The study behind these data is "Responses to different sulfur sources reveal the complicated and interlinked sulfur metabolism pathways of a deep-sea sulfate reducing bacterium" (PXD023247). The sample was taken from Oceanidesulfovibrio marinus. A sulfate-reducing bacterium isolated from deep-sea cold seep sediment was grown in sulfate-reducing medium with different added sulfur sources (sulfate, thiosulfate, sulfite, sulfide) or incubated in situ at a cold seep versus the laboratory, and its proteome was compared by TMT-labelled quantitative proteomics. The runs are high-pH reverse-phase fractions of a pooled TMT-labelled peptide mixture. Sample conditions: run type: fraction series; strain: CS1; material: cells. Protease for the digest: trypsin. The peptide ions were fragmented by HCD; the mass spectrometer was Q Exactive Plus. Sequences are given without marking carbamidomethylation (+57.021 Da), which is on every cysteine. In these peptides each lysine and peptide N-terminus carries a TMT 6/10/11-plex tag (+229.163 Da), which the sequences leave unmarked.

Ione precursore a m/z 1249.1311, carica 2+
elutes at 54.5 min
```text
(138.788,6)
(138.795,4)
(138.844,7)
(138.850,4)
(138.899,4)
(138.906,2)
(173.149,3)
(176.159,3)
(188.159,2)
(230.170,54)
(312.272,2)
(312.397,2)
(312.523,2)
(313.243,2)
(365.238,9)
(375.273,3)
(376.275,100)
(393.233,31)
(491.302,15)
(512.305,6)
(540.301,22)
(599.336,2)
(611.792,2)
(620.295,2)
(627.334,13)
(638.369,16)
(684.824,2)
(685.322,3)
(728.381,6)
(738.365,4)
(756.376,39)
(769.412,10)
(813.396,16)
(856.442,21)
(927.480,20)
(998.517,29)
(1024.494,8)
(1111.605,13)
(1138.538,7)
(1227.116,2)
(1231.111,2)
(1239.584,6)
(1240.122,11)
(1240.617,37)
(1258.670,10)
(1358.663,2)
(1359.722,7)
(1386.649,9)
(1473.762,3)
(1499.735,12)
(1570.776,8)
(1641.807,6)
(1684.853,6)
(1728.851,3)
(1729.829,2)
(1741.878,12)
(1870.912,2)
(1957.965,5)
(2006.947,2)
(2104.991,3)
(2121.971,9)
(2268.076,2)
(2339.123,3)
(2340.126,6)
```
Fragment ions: 230.170 is tag ion, 365.238 is a1, 376.275 is y1, 393.233 is b1, 491.302 is y2, 512.305 is a2, 540.301 is b2, 599.336 is a3, 627.334 is b3, 638.369 is y3, 728.381 is y11-H2O^2, 738.365 is b4-H2O, 756.376 is b4, 769.412 is y4, 813.396 is b5, 856.442 is y5, 927.480 is y6, 998.517 is y7, 1024.494 is b7, 1111.605 is y8, 1138.538 is b8, 1239.584 is b9, 1240.122 is precursor-H2O^2, 1240.617 is precursor-NH3^2, 1258.670 is y9, 1358.663 is a10, 1359.722 is y10, 1386.649 is b10, 1473.762 is y11, 1499.735 is b11, 1570.776 is b12, 1641.807 is b13, 1684.853 is y13, 1728.851 is b14, 1741.878 is y14, 1870.912 is y15, 1957.965 is y16, 2006.947 is b16, 2121.971 is b17
Ranked matches:
1) YFSEGPNNTFIAASMFDK | 99%
Precursor error: +3.0 ppm
Taxon: Oceanidesulfovibrio marinus
Measured neutral mass: 2496.248 Da
Order not shown by the fragments: P6-N7